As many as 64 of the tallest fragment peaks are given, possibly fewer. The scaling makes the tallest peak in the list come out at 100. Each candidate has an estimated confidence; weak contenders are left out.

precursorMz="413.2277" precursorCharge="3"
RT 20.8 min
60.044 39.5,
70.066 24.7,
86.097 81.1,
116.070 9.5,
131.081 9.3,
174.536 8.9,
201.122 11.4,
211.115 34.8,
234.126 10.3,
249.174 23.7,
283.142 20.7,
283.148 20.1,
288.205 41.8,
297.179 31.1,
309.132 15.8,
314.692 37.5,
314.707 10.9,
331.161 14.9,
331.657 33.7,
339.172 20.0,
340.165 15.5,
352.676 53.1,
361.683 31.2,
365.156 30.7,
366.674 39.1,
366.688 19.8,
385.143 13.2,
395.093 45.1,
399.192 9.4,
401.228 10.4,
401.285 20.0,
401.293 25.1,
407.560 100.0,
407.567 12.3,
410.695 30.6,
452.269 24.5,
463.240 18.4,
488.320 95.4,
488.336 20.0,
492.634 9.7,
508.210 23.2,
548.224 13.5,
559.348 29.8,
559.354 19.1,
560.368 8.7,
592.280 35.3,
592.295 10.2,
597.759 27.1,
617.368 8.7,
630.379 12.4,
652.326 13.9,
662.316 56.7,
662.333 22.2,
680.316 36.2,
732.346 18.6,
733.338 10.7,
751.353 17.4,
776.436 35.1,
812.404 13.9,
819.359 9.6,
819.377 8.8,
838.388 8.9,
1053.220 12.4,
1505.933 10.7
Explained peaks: 60.04 -> Imm-S, 86.10 -> Imm-L/I, 249.17 -> a_2, 288.21 -> y_2, 314.69 -> y_6-H2O²⁺, 331.16 -> b_5-H2O²⁺, 340.17 -> b_5²⁺, 366.67 -> b_6-H2O²⁺, 401.29 -> y_3, 407.56 -> prec-NH3³⁺, 463.24 -> b_3, 488.32 -> y_4, 559.35 -> y_5, 592.30 -> b_4, 732.35 -> b_6-H2O, 819.38 -> b_7-H2O
Candidate peptides:
  (+26)-IHWESASLLR (confidence 70%)
Neutral mass: 1236.661 Da

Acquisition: In terms of species, the sample is from Homo sapiens. Sample details: run type: pooled QC; method: iterative MS/MS, 8 µl injection, HSA/immunoglobulin depleted. enzyme=trypsin. Precursors were fragmented using CID.